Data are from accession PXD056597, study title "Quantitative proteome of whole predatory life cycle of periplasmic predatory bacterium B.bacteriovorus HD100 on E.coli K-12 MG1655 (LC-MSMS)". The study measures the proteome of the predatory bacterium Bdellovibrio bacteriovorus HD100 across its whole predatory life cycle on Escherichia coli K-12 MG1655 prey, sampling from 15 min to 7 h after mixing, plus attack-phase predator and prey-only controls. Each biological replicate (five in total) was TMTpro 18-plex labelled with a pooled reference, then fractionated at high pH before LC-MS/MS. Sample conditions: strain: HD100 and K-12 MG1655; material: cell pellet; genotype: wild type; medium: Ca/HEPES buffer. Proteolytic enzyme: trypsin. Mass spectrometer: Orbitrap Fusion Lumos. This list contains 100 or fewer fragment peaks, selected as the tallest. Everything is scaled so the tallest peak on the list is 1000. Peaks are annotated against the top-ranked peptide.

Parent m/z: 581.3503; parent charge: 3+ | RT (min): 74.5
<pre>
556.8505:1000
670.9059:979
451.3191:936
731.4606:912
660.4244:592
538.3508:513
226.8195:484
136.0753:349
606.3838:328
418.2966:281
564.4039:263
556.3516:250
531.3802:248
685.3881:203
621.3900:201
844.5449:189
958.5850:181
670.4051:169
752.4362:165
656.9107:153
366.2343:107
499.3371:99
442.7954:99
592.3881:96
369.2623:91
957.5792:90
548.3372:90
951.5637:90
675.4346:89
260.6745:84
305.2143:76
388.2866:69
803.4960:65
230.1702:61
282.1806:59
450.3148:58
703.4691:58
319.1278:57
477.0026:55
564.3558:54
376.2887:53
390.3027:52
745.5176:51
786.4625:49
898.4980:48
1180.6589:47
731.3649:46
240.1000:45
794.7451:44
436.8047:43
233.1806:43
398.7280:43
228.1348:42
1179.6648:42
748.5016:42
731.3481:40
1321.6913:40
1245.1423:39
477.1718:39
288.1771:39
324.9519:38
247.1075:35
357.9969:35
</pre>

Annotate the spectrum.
[(451.3191, "y(1)"), (538.3508, "y(2)"), (685.3881, "y(3)"), (898.4980, "y(5)"), (418.2966, "b(1)"), (531.3802, "b(2)"), (660.4244, "b(3)"), (731.4606, "b(4)"), (844.5449, "b(5)"), (958.5850, "b(6)"), (260.6745, "y(2)-H2O^2"), (621.3900, "y(3)-CH4SO"), (390.3027, "a(1)"), (703.4691, "a(4)"), (305.2143, "tag ion")]

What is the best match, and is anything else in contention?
{"(tmtpro)-LIEAINVM(ox)SK(tmtpro)": 0.99}

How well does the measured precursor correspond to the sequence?
Using the theoretical m/z of 581.3508, one obtains an error of -0.8 ppm.

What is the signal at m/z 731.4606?
Identity of m/z 731.4606: b(4) - the first 4 residues (LIEA), charge 1+.

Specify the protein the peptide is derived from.
Methyl-accepting chemotaxis protein (Bd3092, Q6MIQ9), residues 307 to 316.